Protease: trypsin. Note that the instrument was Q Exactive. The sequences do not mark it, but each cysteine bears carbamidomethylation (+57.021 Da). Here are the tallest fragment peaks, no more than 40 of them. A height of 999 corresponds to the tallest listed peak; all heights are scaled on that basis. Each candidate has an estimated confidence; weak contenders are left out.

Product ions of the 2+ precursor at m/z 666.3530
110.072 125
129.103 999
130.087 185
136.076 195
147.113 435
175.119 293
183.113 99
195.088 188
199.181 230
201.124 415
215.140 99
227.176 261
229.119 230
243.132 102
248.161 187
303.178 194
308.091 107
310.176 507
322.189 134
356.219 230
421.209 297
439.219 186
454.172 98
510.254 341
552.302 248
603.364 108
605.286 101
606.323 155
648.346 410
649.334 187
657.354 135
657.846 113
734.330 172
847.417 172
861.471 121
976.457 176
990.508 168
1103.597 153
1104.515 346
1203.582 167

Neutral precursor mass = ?
1330.691 Da, the result of (m/z minus 1.00728) times 2.

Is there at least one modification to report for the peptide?
No.

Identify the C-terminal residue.
That is lysine (K).

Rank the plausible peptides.
EVIENKEEITK - 90%

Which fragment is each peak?
y1-H2O: 129.10
y1-NH3: 130.09
y1: 147.11
a2: 201.12
b2: 229.12
y2: 248.16
y9++: 552.30
prec-H2O++: 657.35
prec-NH3++: 657.85
y7: 861.47
y8: 990.51
y9: 1103.60
Looks chimeric with: KVQELEETAER, charge 2, m/z 666.35; its peaks: y1 175.12, y5 605.29, y6 734.33, y7 847.42, y8 976.46, y9 1104.52, y10 1203.58